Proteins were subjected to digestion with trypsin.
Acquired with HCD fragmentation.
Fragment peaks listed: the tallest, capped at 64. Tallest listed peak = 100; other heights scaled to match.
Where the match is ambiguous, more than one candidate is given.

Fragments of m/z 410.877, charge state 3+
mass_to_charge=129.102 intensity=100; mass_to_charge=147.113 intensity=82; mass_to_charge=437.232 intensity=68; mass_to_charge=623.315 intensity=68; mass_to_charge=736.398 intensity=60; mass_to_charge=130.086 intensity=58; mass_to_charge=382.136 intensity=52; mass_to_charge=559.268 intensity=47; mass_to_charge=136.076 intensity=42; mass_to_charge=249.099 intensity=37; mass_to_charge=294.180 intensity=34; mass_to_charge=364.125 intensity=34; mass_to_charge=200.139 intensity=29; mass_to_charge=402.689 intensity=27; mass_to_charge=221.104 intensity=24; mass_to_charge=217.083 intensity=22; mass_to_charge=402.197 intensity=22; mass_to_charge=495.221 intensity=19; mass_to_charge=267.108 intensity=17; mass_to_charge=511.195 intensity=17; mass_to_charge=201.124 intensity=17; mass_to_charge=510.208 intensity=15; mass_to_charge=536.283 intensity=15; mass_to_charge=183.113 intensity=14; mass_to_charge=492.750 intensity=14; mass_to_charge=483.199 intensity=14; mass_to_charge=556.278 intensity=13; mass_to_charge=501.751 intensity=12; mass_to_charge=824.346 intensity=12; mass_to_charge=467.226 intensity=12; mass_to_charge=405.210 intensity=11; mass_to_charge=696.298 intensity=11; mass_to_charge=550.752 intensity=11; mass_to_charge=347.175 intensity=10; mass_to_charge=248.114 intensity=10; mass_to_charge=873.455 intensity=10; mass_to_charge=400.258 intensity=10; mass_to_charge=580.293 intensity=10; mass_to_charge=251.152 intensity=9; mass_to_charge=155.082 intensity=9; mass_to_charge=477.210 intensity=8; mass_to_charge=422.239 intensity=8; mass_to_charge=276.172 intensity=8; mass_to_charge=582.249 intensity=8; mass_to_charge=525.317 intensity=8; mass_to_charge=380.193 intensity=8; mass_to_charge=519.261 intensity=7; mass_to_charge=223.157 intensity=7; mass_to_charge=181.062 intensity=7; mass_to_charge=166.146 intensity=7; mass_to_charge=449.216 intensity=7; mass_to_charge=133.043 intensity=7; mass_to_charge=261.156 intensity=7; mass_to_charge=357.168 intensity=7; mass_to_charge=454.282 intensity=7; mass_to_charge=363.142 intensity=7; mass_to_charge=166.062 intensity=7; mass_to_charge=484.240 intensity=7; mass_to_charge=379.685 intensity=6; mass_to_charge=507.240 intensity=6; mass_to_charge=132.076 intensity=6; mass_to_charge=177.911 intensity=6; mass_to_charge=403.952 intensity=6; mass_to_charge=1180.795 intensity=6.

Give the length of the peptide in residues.
The peptide has 10 residues.

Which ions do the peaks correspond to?
147.113 [y1 +K] | 294.180 [y2 +F] | 422.239 [y3 +Q] | 536.283 [y4 +N] | 623.315 [y5 +S] | 736.398 [y6 +L] | 873.455 [y7 +H] | 437.232 [y7^2] | 501.751 [y8^2 +E] | 559.268 [y9^2 +D] | 495.221 [b4] | 248.114 [b4^2] | 129.102 [y1-H2O] | 130.086 [y1-NH3] | 276.172 [y2-H2O] | 405.210 [y3-NH3] | 519.261 [y4-NH3] | 492.750 [y8-H2O^2] | 550.752 [y9-NH3^2] | 477.210 [b4-H2O] | 201.124 [a2] | 467.226 [a4] | 223.157 [int HL-CO] | 249.099 [int EH-H2O] | 251.152 [int HL] | 267.108 [int EH] | 364.125 [int DEH-H2O] | 380.193 [int EHL] | 382.136 [int DEH]

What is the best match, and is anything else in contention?
LDEHLSNQFK, probability 0.99

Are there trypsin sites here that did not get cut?
None present.

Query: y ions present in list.
y1, y2, y3, y4, y5, y6, y7, y8 and y9.

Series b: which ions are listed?
b4.

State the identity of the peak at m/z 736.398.
m/z 736.398: y6, the last 6 residues (LSNQFK), charge 1+.